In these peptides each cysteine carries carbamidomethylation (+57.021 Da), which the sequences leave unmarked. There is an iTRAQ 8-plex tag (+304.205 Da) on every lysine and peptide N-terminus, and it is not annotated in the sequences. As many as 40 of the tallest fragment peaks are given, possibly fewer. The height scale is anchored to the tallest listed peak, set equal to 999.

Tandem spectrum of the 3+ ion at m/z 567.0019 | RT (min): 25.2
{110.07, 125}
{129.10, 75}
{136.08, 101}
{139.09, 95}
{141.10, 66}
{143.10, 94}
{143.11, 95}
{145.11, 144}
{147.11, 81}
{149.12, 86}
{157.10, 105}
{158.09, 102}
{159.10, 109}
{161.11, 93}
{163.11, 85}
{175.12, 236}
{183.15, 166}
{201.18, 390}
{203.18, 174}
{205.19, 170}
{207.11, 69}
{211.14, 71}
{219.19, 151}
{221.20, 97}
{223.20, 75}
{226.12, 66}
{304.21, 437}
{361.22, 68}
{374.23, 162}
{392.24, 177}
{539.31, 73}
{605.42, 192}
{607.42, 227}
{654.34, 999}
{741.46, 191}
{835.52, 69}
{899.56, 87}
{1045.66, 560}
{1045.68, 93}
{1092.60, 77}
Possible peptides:
* SFDPILDKR (prob. 0.99)
Mods: only the fixed ones; Elemental formula: C63[13C]14H127N19[15N]2O21; Error: -5.1 ppm; Cleavages seen: 6 of 8; Source protein: Ubiquinone biosynthesis O-methyltransferase, mitochondrial (COQ3, A0ABI7WVA4); Species: Felis catus; Precursor neutral mass: 1697.984 Da
Marked peaks:
{110.07, 125} [none]
{129.10, 75} [none]
{136.08, 101} [none]
{139.09, 95} [none]
{141.10, 66} [none]
{143.10, 94} [none]
{143.11, 95} [none]
{145.11, 144} [none]
{147.11, 81} [none]
{149.12, 86} [none]
{157.10, 105} [none]
{158.09, 102} [none]
{159.10, 109} [none]
{161.11, 93} [none]
{163.11, 85} [none]
{175.12, 236} [y1]
{183.15, 166} [int PI-CO]
{201.18, 390} [none]
{203.18, 174} [none]
{205.19, 170} [none]
{207.11, 69} [none]
{211.14, 71} [int PI]
{219.19, 151} [none]
{221.20, 97} [none]
{223.20, 75} [none]
{226.12, 66} [none]
{304.21, 437} [y2++]
{361.22, 68} [none]
{374.23, 162} [none]
{392.24, 177} [b1]
{539.31, 73} [b2]
{605.42, 192} [none]
{607.42, 227} [y2]
{654.34, 999} [b3]
{741.46, 191} [none]
{835.52, 69} [y4]
{899.56, 87} [none]
{1045.66, 560} [y6]
{1045.68, 93} [none]
{1092.60, 77} [b7]

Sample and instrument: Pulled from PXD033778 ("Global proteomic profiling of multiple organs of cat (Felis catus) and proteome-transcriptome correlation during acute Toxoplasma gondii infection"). Organism(s): Felis catus. Recorded for this sample: time: 7 days post-infection. The peptides come from proteins digested with trypsin. The instrument was TripleTOF 5600.